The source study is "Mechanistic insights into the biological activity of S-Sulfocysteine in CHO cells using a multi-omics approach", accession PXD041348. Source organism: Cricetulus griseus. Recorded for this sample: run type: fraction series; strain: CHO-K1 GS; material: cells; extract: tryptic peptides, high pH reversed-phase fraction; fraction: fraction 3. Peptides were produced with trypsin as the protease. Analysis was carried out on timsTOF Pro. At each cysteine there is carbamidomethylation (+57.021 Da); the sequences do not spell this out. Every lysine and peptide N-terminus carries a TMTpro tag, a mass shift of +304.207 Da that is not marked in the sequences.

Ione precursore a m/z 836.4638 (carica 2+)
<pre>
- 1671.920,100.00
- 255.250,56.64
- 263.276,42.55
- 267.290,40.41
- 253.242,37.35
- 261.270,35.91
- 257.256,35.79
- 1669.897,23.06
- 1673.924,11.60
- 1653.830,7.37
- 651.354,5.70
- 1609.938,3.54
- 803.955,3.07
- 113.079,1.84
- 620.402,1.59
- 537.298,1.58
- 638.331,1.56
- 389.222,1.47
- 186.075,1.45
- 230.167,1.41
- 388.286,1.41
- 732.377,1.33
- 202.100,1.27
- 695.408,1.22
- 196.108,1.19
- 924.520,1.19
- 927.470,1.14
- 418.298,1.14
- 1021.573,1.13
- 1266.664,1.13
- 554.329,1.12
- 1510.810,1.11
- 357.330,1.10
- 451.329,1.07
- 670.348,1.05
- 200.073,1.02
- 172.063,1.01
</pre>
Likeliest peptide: TMNPSSEGLK
Certainty: uncertain, 60%
Measured neutral mass: 1670.913 Da
Fragment ions: {"924.520": "y6", "1021.573": "y7", "1266.664": "y9", "537.298": "b2", "651.354": "b3"}